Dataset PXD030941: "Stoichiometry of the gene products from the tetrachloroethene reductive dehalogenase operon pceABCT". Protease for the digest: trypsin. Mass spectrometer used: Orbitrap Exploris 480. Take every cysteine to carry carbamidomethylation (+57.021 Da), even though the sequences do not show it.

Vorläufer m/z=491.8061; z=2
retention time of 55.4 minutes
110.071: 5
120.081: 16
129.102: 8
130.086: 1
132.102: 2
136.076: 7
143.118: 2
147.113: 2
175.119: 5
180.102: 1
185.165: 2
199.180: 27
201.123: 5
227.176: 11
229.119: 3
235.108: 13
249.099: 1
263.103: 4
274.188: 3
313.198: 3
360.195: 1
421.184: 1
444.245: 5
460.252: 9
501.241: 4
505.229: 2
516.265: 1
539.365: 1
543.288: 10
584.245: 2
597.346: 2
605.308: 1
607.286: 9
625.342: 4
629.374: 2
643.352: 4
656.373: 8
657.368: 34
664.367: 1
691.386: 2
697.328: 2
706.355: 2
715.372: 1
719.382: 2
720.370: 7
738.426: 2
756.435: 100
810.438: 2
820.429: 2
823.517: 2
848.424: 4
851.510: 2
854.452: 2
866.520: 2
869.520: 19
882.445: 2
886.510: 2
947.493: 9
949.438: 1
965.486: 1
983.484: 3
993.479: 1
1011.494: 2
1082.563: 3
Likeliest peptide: LLVGRPGSAL, very strong, 99%
Modified residues: none | Calculated monoisotopic mass: 981.5971 Da | Precursor mass error: +0.5 ppm | Bond coverage: 5 of 9 | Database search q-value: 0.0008 | Measured neutral mass: 981.598 Da | Specificity: one end was not made by the enzyme | Stretches of unproven order: G4-R5, P6-A9
Identified fragments: 132.102 (y1) | 444.245 (y5) | 657.368 (y7) | 756.435 (y8) | 869.520 (y9) | 227.176 (b2) | 539.365 (b5) | 851.510 (b9) | 738.426 (y8-H2O) | 199.180 (a2) | 823.517 (a9) | 313.198 (VGR internal)